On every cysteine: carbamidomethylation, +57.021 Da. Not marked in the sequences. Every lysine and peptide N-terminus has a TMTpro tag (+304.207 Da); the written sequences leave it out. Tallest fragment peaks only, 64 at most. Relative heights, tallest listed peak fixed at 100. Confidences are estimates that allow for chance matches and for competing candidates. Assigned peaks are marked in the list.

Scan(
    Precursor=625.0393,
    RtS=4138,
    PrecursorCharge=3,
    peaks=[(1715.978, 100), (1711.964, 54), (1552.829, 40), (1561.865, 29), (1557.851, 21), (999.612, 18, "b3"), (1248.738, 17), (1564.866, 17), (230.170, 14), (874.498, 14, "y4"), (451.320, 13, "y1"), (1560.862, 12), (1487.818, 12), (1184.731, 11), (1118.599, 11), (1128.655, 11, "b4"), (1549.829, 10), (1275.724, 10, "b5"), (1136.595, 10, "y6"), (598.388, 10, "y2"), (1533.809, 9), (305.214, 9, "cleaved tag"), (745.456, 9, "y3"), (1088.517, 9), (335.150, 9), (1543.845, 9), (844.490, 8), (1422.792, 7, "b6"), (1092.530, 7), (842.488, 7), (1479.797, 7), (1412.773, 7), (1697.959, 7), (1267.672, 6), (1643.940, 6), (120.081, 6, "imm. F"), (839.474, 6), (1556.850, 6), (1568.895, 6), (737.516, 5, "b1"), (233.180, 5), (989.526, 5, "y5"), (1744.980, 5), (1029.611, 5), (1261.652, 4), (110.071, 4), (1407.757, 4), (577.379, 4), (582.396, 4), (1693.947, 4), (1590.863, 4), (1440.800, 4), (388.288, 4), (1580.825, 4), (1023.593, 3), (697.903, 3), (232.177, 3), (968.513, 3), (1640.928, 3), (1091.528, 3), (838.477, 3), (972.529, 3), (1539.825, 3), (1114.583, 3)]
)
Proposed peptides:
1. KFDEFFK	0.99
Modified residues: only the fixed ones
Calculated monoisotopic mass: 1872.0967 Da
Share of listed intensity explained: 19%
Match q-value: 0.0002
Species: Rattus norvegicus
Precursor neutral mass: 1872.096 Da

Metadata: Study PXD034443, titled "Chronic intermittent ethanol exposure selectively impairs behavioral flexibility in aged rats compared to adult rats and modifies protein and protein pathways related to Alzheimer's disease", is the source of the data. Origin (species): Rattus norvegicus. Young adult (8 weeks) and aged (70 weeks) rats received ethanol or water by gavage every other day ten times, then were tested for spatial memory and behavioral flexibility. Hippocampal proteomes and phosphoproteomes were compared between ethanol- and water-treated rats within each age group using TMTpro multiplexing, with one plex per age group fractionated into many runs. The sample: material: hippocampus; time: young adult (8 weeks old at start); tmt mix: ethanol gavage and water gavage rats; fraction: 14. Proteolysis was carried out with trypsin. Measurements were performed with Q Exactive HF as the instrument.